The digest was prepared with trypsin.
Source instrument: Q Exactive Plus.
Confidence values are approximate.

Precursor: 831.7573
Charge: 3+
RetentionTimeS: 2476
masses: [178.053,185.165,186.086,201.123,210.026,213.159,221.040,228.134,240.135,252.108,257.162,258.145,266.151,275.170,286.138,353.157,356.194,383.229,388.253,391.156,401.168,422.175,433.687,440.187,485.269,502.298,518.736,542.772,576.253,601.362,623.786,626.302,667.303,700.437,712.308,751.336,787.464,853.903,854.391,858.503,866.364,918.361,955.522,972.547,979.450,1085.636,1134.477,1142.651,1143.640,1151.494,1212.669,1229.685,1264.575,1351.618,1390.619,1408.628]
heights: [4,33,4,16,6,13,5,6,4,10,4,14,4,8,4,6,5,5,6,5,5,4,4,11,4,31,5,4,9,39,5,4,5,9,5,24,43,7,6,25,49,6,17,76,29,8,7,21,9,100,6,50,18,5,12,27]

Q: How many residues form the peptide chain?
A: The peptide has 24 residues.

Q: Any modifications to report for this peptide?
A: The answer is no.

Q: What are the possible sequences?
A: NHTSPDVDLGDISGINASVVNIQK - 99%

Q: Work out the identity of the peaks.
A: y2 +QK (275.170), y3 +I (388.253), y4 +N (502.298), y5 +V (601.362), y6 +V (700.437), y7 +S (787.464), y8 +A (858.503), y9 +N (972.547), y10 +I (1085.636), y11 +G (1142.651), y12 +S (1229.685), b2 +NH (252.108), b3 +T (353.157), b4 +S (440.187), b7 +PDV (751.336), b8 +D (866.364), b8²⁺ (433.687), b9 +L (979.450), b10²⁺ +G (518.736), b11 +D (1151.494), b11²⁺ (576.253), b12 +I (1264.575), b13 +S (1351.618), b14 +G (1408.628), b17²⁺ +INA (853.903), y2-H2O (257.162), y2-NH3 (258.145), y4-NH3 (485.269), y9-NH3 (955.522), y12-NH3 (1212.669), b4-H2O (422.175), b11-NH3 (1134.477), b12-H2O²⁺ (623.786), b13-H2O²⁺ (667.303), b14-H2O (1390.619), int NA (186.086), int IS (201.123), int IN (228.134), int TSP (286.138), int NIQ (356.194), int TSPD (401.168)